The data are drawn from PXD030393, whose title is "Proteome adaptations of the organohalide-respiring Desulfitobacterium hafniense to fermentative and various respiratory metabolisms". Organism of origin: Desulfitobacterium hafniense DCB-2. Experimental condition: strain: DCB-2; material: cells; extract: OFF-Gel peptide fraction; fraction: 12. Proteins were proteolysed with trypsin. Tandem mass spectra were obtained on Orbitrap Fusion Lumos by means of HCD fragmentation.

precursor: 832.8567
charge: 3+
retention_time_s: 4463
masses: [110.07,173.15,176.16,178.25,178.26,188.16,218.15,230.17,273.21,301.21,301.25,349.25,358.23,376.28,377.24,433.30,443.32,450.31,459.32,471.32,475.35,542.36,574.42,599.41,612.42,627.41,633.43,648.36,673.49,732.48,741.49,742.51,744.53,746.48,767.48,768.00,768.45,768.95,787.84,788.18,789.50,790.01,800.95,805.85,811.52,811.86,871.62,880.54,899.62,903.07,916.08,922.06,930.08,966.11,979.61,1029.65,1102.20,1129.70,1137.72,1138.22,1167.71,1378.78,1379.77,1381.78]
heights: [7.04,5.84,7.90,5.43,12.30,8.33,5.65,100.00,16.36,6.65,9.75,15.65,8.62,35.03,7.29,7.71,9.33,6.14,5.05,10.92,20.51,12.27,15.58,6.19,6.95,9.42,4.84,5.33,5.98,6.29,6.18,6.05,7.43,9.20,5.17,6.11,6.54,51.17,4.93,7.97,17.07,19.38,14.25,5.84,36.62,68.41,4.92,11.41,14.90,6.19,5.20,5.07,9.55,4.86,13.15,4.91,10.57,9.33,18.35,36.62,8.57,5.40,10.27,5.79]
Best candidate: [TMT6plex]-AGLAK[TMT6plex]PLRPENM[Oxidation]AVVVK[TMT6plex]
Match confidence: 99%
Modified residues: a TMT 6/10/11-plex tag on the N-terminus, a TMT 6/10/11-plex tag on K5, oxidation on M12 and a TMT 6/10/11-plex tag on K17
Molecular formula: C104[13C]12H201N26[15N]3O28S
Matched intensity: 49%
Bond coverage: 12 of 16
Neutral mass: 2495.548 Da
Order taken from the database: P6-R8, P9-E10, N11-M12
What each peak is: 230.17: tag ion; 273.21: a1; 301.21: b1; 358.23: b2; 376.28: y1; 443.32: a3; 450.31: b5++; 471.32: b3; 475.35: y2; 542.36: b4; 574.42: y3; 599.41: int. GLAK[TMT6plex]; 633.43: b8++; 673.49: y4; 744.53: y5; 746.48: b10++; 811.52: parent-CH4SO+++; 811.86: parent-CH4SO+++ isotope; 871.62: a5; 899.62: b5; 1167.71: y9-CH4SO